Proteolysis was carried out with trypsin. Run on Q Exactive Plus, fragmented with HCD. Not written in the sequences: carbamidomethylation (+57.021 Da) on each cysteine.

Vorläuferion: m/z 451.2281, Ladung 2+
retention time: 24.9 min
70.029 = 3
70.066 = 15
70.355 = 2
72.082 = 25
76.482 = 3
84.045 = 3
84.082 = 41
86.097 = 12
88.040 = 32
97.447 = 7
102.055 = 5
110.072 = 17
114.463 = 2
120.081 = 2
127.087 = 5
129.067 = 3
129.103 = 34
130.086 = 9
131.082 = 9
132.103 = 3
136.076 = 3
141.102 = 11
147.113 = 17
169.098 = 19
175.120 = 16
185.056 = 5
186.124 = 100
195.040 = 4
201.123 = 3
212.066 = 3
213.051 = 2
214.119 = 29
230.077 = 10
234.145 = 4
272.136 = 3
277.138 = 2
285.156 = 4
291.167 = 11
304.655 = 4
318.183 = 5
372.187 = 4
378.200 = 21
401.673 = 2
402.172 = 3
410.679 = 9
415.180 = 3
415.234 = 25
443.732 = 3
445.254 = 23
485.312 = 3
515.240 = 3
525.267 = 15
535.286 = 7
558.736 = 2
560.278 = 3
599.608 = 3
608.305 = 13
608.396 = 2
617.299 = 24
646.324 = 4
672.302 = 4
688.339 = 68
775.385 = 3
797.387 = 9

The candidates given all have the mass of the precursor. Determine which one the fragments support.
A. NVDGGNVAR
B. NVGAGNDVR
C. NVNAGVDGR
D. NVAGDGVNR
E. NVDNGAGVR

Best fit: D
Matched ions (b and y): 3 for A, 4 for B, 3 for C, 7 for D and 3 for E.

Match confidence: 0.99
Interpreted peaks: a2+ = 186.124, y7+ = 688.339, imm(D) = 88.040, b2+ = 214.119, imm(V) = 72.082, y6+ = 617.299, y4+ = 445.254, y1+ = 175.120, internal GDG = 230.077, b3+ = 285.156, y2-NH3+ = 272.136, y5+ = 560.278